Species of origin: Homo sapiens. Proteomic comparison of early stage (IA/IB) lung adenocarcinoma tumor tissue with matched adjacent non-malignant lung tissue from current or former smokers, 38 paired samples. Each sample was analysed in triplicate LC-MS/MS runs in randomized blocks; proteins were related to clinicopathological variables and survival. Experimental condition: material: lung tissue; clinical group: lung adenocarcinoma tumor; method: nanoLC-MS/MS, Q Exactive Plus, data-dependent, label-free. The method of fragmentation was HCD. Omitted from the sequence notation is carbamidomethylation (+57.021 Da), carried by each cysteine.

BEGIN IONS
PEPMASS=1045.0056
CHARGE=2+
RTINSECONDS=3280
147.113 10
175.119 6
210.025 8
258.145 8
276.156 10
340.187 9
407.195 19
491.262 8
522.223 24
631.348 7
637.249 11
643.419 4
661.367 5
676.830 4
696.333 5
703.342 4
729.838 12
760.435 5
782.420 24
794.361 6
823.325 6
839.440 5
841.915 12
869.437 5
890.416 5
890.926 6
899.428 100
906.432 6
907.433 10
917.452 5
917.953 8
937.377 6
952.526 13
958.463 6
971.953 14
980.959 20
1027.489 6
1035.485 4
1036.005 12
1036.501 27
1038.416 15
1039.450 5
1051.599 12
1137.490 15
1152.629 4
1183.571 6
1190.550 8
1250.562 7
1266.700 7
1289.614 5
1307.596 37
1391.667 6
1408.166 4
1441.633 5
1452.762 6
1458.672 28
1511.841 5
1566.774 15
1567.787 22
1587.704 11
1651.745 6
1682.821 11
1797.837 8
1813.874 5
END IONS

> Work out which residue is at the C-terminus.
Lysine (K).

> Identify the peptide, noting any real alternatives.
* KYPIEHGIITNWDDMEK, 0.99

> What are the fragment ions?
m/z 147.113: y1
m/z 258.145: y2-H2O
m/z 276.156: y2
m/z 340.187: internal PIE
m/z 407.195: y3
m/z 522.223: y4
m/z 631.348: b5
m/z 637.249: y5
m/z 729.838: y12++
m/z 794.361: y13++
m/z 823.325: y6
m/z 841.915: b14++
m/z 890.416: y15-H2O++
m/z 890.926: y15-NH3++
m/z 899.428: y15++
m/z 907.433: b15++
m/z 937.377: y7
m/z 971.953: b16++
m/z 980.959: y16++
m/z 1036.005: precursor-H2O++
m/z 1036.501: precursor-NH3++
m/z 1038.416: y8
m/z 1051.599: b9
m/z 1152.629: b10
m/z 1266.700: b11
m/z 1441.633: y12-NH3
m/z 1452.762: b12
m/z 1458.672: y12
m/z 1567.787: b13
m/z 1587.704: y13
m/z 1682.821: b14
m/z 1797.837: y15
m/z 1813.874: b15

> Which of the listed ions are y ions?
y1, y2, y3, y4, y5, y6, y7, y8, y12, y13, y15 and y16.

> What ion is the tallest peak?
What appears at m/z 899.428 is y15++, namely the last 15 residues (PIEHGIITNWDDMEK), charge 2+.

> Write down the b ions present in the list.
b5, b9, b10, b11, b12, b13, b14, b15 and b16.

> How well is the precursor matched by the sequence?
Using the theoretical m/z of 1045.0066, one obtains an error of -0.9 ppm.